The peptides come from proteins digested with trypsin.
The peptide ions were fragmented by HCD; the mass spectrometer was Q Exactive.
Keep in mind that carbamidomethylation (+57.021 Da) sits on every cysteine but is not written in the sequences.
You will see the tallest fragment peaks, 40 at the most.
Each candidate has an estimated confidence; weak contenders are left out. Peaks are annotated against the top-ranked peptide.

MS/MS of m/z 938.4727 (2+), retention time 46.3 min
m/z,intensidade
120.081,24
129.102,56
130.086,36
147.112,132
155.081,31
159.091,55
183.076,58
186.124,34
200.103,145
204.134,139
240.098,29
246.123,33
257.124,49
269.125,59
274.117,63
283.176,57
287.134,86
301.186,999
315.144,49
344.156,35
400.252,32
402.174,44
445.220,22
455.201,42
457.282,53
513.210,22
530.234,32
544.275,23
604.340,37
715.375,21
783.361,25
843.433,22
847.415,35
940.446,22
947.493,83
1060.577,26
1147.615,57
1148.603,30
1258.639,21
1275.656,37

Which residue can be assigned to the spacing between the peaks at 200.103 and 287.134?
Subtraction gives 87.031, which matches the residue mass of serine (S) (87.032).

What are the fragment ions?
y1 147.112, y2 204.134, y3 301.186, y4 400.252, y5 457.282, y6 604.340, y9 947.493, y10 1060.577, y11 1147.615, y12 1275.656, b2 200.103, b3 287.134, y1-H2O 129.102, y1-NH3 130.086, y2-H2O 186.124, y3-H2O 283.176, y7-NH3 715.375, y8-NH3 843.433, y12-NH3 1258.639, b2-NH3 183.076, b3-H2O 269.125, b4-H2O 455.201, internal PG 155.081, internal SW-CO 246.123, internal QQ 257.124, internal SW 274.117, internal WQ 315.144, internal QQS 344.156, internal QSW 402.174, internal QSWQ 530.234, immonium F 120.081, immonium W 159.091

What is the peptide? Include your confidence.
1. AQSWQQSLSQQFGVPGK (confidence 99%)

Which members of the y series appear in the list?
y1, y2, y3, y4, y5, y6, y9, y10, y11 and y12.

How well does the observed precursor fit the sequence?
The error is +1.8 ppm, given a calculated m/z of 938.4710.